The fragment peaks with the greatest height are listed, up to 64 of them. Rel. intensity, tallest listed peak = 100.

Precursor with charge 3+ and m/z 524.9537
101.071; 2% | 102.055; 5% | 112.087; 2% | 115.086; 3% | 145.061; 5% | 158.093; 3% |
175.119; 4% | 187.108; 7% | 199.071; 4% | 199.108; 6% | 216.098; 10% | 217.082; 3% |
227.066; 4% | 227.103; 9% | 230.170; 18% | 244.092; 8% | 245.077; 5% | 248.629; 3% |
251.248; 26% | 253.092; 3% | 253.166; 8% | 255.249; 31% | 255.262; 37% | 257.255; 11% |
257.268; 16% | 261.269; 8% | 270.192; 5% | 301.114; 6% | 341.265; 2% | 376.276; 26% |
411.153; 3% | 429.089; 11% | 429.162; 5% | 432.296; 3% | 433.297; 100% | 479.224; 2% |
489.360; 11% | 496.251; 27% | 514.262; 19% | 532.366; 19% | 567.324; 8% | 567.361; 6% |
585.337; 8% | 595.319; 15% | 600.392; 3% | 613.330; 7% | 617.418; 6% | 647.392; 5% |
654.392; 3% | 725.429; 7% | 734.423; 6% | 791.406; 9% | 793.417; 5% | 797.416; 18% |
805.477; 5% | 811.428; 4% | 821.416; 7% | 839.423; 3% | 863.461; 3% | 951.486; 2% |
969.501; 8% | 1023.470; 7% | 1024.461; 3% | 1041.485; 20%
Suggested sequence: EDLRVPESDVGK(tmt)
Posterior probability: 99%
Mods: a TMT 6/10/11-plex tag on K12
Elemental formula: C64[13C]4H114N17[15N]O24
Precursor mass error: +2.2 ppm
Share of listed intensity explained: 53%
Backbone bonds with an ion: 9 of 11
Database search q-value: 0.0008
Measured neutral mass: 1571.839 Da
Order taken from the database: E1-D2, L3-R4
Identified fragments:
101.071; 2% (?) | 102.055; 5% (a1) | 112.087; 2% (imm R-17) | 115.086; 3% (?) | 145.061; 5% (?) | 158.093; 3% (?) |
175.119; 4% (?) | 187.108; 7% (?) | 199.071; 4% (?) | 199.108; 6% (PE-28 internal) | 216.098; 10% (?) | 217.082; 3% (a2) |
227.066; 4% (b2-18) | 227.103; 9% (PE internal) | 230.170; 18% (tag ion) | 244.092; 8% (?) | 245.077; 5% (b2) | 248.629; 3% (b4-18^2+) |
251.248; 26% (?) | 253.092; 3% (?) | 253.166; 8% (?) | 255.249; 31% (?) | 255.262; 37% (?) | 257.255; 11% (?) |
257.268; 16% (?) | 261.269; 8% (?) | 270.192; 5% (LR internal) | 301.114; 6% (?) | 341.265; 2% (?) | 376.276; 26% (y1) |
411.153; 3% (?) | 429.089; 11% (?) | 429.162; 5% (PESD internal) | 432.296; 3% (?) | 433.297; 100% (y2) | 479.224; 2% (?) |
489.360; 11% (?) | 496.251; 27% (b4-18) | 514.262; 19% (b4) | 532.366; 19% (y3) | 567.324; 8% (?) | 567.361; 6% (?) |
585.337; 8% (a5) | 595.319; 15% (b5-18) | 600.392; 3% (?) | 613.330; 7% (b5) | 617.418; 6% (?) | 647.392; 5% (y4) |
654.392; 3% (?) | 725.429; 7% (?) | 734.423; 6% (y5) | 791.406; 9% (?) | 793.417; 5% (?) | 797.416; 18% (?) |
805.477; 5% (?) | 811.428; 4% (a7) | 821.416; 7% (b7-18) | 839.423; 3% (b7) | 863.461; 3% (y6) | 951.486; 2% (?) |
969.501; 8% (?) | 1023.470; 7% (b9-18) | 1024.461; 3% (b9-17) | 1041.485; 20% (b9)

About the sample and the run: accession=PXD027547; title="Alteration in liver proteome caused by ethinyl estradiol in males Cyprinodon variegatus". The specimen is from Cyprinodon variegatus. Sample conditions: run type: fraction series; material: liver; sex: male; TMT mix: 5 ethinyl estradiol 100 ng/L pools and 5 solvent control (DMSO) pools; time: 7 days exposure. The protein sample was treated with trypsin for digestion. MS used: LTQ Orbitrap Elite.